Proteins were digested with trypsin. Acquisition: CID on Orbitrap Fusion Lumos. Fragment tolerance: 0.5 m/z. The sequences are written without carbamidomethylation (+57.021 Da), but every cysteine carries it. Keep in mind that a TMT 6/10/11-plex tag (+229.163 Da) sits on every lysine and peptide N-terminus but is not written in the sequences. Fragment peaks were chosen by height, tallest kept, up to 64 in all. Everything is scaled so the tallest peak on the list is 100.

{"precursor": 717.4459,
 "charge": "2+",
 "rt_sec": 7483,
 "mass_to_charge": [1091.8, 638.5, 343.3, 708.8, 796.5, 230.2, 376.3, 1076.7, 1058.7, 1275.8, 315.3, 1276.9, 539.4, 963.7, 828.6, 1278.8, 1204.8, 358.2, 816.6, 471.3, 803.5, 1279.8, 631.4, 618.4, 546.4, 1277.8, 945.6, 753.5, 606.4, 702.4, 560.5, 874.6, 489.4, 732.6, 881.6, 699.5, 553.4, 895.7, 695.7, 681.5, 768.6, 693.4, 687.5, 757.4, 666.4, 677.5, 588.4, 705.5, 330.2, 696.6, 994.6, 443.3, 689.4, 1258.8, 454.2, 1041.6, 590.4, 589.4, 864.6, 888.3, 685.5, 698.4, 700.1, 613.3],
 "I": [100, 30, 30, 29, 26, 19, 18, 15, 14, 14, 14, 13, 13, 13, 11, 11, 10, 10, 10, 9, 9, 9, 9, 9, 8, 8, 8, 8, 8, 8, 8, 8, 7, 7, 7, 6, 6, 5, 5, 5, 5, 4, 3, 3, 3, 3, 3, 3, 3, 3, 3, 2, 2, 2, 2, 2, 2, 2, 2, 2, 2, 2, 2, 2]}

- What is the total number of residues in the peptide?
  9 residues long.

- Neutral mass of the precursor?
  Neutral mass = 2 × (m/z − 1.00728) = 1432.877 Da.

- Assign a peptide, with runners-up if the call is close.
  QLFNAAALK
Certainty: confident
Next best: n/a

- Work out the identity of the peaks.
  330.2,a1
358.2,b1
376.3,y1
443.3,a2
471.3,b2
489.4,y2
560.5,y3
590.4,a3
618.4,b3
631.4,y4
685.5,y5-NH3
702.4,y5
708.8,precursor-H2O^2
732.6,b4
803.5,b5
816.6,y6
874.6,b6
945.6,b7
963.7,y7
1041.6,b8-NH3
1058.7,b8
1076.7,y8

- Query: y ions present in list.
  y1, y2, y3, y4, y5, y6, y7 and y8.